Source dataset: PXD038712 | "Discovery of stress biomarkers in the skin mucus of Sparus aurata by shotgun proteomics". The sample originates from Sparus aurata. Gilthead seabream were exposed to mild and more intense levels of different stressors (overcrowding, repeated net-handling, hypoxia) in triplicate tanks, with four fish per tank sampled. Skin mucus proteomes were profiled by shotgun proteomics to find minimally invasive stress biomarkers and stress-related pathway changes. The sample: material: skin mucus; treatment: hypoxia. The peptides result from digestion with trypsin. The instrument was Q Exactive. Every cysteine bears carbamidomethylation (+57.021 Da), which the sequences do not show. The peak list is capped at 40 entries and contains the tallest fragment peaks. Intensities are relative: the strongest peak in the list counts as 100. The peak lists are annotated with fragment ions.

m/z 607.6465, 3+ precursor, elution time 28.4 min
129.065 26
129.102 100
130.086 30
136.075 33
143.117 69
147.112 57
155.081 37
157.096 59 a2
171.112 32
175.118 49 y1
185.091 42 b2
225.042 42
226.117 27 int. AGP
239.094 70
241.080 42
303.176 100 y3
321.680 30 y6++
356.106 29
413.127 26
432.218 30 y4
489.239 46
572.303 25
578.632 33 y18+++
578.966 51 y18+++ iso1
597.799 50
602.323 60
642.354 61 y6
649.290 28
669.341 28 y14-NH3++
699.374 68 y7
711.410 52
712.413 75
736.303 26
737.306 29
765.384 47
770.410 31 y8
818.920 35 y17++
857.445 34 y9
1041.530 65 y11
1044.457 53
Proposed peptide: SPGPQQGKPSSAGPIEAGR
Certainty: almost certain, 99%
Elemental formula: C76H125N25O27 | Monoisotopic mass: 1819.9177 Da | Error: -0.0 ppm | Share of listed intensity explained: 41% | Bond coverage: 10 of 18 | Protein: Interferon regulatory factor 2 binding protein 1 (IRF2BP1, A0A671WQ58) | Protein's organism: Sparus aurata | Residues the ladder does not order: G3-K8, P9-S10, P14-I15, A17-G18